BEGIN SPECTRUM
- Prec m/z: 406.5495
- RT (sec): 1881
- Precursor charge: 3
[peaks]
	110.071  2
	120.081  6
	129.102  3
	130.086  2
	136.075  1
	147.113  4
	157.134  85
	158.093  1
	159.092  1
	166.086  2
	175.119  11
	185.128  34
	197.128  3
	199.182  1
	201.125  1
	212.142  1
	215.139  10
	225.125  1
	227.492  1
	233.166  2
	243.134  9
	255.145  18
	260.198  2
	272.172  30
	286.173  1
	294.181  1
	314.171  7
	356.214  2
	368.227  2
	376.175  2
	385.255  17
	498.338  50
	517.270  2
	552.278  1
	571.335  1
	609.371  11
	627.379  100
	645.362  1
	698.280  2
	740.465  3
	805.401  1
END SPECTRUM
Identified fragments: imm H = 110.07 | imm F = 120.08 | y1-H2O = 129.10 | y1-NH3 = 130.09 | y1 = 147.11 | a2 = 157.13 | b2 = 185.13 | y2 = 260.20 | y8²⁺ = 517.27 | y5 = 645.36 | y6 = 805.40
Top candidate: IADLC[Carbamidomethyl]HTFIK
Certainty: very high, 99%
Mods: carbamidomethylation on C5
Elemental formula: C55H88N14O15S
Precursor error: -0.6 ppm
Bonds covered: 5 of 9

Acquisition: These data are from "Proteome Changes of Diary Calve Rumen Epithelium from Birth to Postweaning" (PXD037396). This one is from Bos taurus. Recorded for this sample: strain: Holstein; material: rumen epithelium. Digestion protease: trypsin. Tandem mass spectra were obtained on Q Exactive HF by means of HCD fragmentation.